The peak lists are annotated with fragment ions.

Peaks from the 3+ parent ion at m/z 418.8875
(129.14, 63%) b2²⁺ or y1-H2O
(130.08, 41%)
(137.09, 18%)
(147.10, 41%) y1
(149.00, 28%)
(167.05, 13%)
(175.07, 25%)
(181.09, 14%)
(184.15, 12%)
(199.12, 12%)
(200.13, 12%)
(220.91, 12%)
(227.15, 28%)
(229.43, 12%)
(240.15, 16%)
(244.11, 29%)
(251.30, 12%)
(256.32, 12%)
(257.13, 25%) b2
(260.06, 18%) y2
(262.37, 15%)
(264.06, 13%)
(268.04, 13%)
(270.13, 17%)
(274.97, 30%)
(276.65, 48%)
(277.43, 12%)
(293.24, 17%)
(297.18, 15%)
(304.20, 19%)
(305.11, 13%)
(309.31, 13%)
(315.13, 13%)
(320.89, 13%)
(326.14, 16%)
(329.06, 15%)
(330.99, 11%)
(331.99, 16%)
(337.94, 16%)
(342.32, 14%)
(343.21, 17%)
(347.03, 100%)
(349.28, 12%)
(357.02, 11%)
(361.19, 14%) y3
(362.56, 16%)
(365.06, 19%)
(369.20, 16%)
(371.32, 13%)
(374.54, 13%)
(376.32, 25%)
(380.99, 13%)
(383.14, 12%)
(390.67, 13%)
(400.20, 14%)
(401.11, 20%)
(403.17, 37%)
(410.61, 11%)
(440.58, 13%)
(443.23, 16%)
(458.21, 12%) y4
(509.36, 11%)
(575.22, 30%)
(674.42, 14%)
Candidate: KKPEFS(ph)PTLK
Probability: 99%
PTMs: phosphorylation on S6; Chemical formula: C55H92N13O18P; Protein match: Origin recognition complex subunit 6 (Orc6, Q9WUJ8); Position in protein: 201-210; Residues whose order the peaks leave open: P3-S6

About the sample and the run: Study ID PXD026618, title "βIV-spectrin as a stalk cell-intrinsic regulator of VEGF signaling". This one is from Mus musculus. The sample: material: endothelial cells; extract: phosphopeptide enrichment, Fe-NTA. MS used: Orbitrap Fusion Lumos. Low-resolution MS/MS; allow 0.5 m/z on fragment masses.